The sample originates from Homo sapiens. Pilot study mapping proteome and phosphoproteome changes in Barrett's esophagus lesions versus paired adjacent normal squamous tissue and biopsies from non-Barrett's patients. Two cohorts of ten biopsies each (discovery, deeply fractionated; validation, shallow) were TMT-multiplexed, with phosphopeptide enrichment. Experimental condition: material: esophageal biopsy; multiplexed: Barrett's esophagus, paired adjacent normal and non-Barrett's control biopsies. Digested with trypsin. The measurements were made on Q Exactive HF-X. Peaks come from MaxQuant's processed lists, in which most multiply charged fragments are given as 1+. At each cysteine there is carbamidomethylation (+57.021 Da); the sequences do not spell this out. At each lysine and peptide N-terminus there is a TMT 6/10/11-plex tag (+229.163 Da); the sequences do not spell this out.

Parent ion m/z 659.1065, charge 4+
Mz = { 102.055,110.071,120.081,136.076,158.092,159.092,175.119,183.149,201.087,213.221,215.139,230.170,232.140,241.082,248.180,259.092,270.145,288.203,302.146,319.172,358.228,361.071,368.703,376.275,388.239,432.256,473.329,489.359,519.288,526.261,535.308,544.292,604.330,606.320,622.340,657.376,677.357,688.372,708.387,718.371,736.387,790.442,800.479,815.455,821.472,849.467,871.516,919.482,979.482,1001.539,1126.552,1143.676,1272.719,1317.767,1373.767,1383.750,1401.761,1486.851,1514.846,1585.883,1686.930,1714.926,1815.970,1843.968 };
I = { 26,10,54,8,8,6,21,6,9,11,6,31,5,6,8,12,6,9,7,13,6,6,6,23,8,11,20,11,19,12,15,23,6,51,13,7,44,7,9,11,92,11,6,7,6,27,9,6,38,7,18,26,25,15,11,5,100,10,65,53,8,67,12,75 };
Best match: QADLEKEELAEELASSLSGR
How sure: secure
Mods: only the fixed ones
Calculated monoisotopic mass: 2632.3961 Da
Bond coverage: 17 of 19
Protein: Myosin-11 (MYH11, P35749)
Neutral mass: 2632.397 Da
Explained peaks:
ion	m/z
y1	175.12
y2	232.14
y3	319.17
y4	432.26
y5	519.29
y6	606.32
y7	677.36
y8	790.44
y9	919.48
b1	358.23
b3	544.29
b4	657.38
b6	1143.68
b7	1272.72
b8	1401.76
b9	1514.85
b10	1585.88
b11	1714.93
b12	1843.97
y1-NH3	158.09
y3-NH3	302.15
b8-H2O	1383.75
a8	1373.77
a9	1486.85
a11	1686.93
a12	1815.97
int. AE	201.09
int. EE-H2O	241.08
int. EE	259.09
E immonium	102.06
cleaved tag	230.17